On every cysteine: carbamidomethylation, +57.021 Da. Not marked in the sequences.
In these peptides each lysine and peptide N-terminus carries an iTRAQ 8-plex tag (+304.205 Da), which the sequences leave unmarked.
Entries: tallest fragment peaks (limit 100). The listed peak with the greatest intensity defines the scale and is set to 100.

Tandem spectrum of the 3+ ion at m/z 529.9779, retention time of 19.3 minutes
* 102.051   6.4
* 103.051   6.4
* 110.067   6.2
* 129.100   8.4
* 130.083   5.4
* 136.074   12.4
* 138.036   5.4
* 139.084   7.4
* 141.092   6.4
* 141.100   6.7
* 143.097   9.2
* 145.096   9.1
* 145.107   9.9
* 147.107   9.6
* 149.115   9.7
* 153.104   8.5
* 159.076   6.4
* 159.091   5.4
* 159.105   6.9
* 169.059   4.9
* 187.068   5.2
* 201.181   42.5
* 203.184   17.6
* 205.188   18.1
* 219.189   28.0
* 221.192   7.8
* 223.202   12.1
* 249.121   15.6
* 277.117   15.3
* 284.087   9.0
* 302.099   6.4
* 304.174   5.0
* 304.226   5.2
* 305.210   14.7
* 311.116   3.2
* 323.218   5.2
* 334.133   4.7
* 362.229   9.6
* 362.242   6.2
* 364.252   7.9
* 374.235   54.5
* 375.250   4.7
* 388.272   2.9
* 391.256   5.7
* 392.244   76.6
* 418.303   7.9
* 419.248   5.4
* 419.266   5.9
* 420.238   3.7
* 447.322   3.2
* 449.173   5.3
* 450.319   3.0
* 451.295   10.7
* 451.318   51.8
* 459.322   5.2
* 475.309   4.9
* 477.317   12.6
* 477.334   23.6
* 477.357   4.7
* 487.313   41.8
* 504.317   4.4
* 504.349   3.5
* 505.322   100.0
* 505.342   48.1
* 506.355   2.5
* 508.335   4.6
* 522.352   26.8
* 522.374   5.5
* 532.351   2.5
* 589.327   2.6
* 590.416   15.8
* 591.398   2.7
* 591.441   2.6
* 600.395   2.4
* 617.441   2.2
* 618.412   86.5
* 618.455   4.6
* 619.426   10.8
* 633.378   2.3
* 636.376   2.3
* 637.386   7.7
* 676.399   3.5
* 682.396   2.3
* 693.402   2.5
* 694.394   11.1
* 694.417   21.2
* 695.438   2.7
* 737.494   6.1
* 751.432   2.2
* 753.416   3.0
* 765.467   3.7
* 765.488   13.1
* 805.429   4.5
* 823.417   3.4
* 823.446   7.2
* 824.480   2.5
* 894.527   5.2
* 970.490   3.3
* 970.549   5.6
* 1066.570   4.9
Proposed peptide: SLIFQ[Deamidated]GDAK
Reliability: 0.95
Chemical formula: C58[13C]14H118N16[15N]2O21 | Calculated mass: 1586.9129 Da | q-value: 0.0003 | From protein: Agglutinin (Ahy_B09g099017, A0A444XSM6) | Protein positions: 44-52 | Precursor neutral mass: 1586.912 Da | Stretches of unproven order: none
Peak assignments: 249.121 -> internal FQ[Deamidated]-CO; 277.117 -> internal FQ[Deamidated]; 302.099 -> internal Q[Deamidated]GD; 364.252 -> a1; 392.244 -> b1; 451.318 -> y1; 477.334 -> a2; 487.313 -> b2-H2O; 505.322 -> b2; 522.352 -> y2; 590.416 -> a3; 600.395 -> b3-H2O; 618.412 -> b3; 637.386 -> y3; 676.399 -> y4-H2O; 694.394 -> y4; 765.488 -> b4; 805.429 -> y5-H2O; 823.446 -> y5; 894.527 -> b5; 1066.570 -> b7

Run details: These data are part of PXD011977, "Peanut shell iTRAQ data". Sample origin: Arachis hypogaea. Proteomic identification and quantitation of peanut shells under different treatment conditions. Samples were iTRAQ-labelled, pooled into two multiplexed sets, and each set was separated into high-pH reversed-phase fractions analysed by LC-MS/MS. Conditions of this sample: run type: fraction series; material: shell; extract: high-pH reversed-phase peptide fraction; itraq channels: mixed treatment conditions. The proteins underwent trypsin digestion. MS instrument: TripleTOF 5600.